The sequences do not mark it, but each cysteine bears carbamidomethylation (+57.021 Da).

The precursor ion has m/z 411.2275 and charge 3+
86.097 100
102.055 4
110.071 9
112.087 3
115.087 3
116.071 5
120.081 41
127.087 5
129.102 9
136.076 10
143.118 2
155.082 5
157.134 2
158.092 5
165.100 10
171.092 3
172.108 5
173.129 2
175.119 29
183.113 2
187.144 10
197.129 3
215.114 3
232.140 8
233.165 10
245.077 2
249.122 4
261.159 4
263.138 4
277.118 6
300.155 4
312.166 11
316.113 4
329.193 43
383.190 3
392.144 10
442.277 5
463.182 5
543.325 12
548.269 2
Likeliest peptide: IFEDAITIPGR
Posterior probability: 0.99
Competing matches: n/a
Mods: none | Error: -0.1 ppm | Matched intensity: 82% | Bonds covered: 6 of 10 | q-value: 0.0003 | Order not shown by the fragments: I1-F2, E3-I6
Fragment assignments:
mz,ion
86.097,imm(L/I)
102.055,imm(E)
112.087,imm(R-NH3)
120.081,imm(F)
127.087,int PG-CO
155.082,int PG
158.092,y1-NH3
165.100,y3(2+)
175.119,y1
215.114,y2-NH3
232.140,y2
233.165,a2
245.077,int ED
249.122,int FE-CO
261.159,b2
277.118,int FE
300.155,int DAI
312.166,y3-NH3
316.113,int EDA
329.193,y3
392.144,int FED
442.277,y4
463.182,int FEDA
543.325,y5

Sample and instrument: Proteolytic enzyme: trypsin. The experiment used HCD for fragmentation.